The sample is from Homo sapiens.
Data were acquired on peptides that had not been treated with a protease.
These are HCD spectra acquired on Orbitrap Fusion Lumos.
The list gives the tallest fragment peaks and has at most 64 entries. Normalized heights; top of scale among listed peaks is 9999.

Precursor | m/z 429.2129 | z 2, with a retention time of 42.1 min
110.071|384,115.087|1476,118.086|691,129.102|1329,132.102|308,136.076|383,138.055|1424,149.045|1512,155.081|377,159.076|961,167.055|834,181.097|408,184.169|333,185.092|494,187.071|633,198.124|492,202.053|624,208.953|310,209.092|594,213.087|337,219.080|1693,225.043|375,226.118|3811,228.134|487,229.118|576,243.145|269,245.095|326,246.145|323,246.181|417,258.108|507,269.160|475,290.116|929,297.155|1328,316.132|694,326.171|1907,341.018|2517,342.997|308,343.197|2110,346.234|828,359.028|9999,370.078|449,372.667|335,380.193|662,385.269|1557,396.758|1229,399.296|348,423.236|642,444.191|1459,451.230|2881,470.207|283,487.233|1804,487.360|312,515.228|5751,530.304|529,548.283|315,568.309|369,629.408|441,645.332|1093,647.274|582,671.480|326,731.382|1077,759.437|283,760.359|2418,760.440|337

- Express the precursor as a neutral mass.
  Mass (neutral) 856.411 Da, computed as (m/z − 1.00728) × 2.

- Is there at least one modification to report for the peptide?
  Yes. Modification entry: oxidation on M2.

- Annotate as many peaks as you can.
  515.228	b6
226.118	b3-CH4SO
451.230	b6-CH4SO
343.197	y3
326.171	y3-NH3
487.233	a6
219.080	b2
444.191	b5
297.155	APQ internal
290.116	b3
316.132	M[Oxidation]AP internal
118.086	y1
380.193	b5-CH4SO
229.118	y2-NH3
228.134	y2-H2O
155.081	b2-CH4SO
568.309	y6
246.145	y2
548.283	b7-CH4SO

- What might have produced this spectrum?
    AM[Oxidation]APGAPQV - 99%

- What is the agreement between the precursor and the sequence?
  Calculated m/z 429.2129 implies an error of 0.0 ppm.